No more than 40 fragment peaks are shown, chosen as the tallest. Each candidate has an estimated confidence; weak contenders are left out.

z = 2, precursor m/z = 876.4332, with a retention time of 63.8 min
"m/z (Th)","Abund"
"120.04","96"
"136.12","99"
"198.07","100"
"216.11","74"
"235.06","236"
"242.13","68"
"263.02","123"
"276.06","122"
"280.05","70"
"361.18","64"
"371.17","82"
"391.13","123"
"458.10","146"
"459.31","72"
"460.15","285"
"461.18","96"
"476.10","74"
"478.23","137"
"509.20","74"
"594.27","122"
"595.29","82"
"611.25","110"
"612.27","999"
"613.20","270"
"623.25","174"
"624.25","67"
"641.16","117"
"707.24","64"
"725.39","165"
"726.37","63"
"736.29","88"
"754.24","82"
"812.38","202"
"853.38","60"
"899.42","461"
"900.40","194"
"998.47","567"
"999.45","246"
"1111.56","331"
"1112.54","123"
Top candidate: DFQSYIVSSLPGSTDK[+8.0142] 99%
PTMs: a heavy SILAC label on K16 | Molecular formula: C71[13C]6H118N16[15N]2O28 | Calculated monoisotopic mass: 1750.8505 Da | Precursor mass error: +0.8 ppm | Share of listed intensity explained: 79% | Bonds covered: 11 of 15 | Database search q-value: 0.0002 | Protein: Cytochrome b-c1 complex subunit 1, mitochondrial (COR1, P07256) | Species: Saccharomyces cerevisiae | Observed mass: 1750.852 Da
Peak annotations: 371.17 y3, 458.10 y4, 612.27 y6, 725.39 y7, 812.38 y8, 899.42 y9, 998.47 y10, 1111.56 y11, 263.02 b2, 391.13 b3, 478.23 b4, 641.16 b5, 754.24 b6, 853.38 b7, 594.27 y6-H2O, 707.24 y7-H2O, 460.15 b4-H2O, 623.25 b5-H2O, 736.29 b6-H2O, 235.06 a2, 120.04 imm(F), 136.12 imm(Y), 900.40 y9 iso1, 999.45 y10 iso1, 1112.54 y11 iso1

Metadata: Sample from Saccharomyces cerevisiae. Recorded for this sample: material: chromatin fraction. Cleaved with trypsin. Spectra were acquired by HCD fragmentation; the instrument was Orbitrap Fusion. The fragment scans are low resolution (about ±0.5 m/z).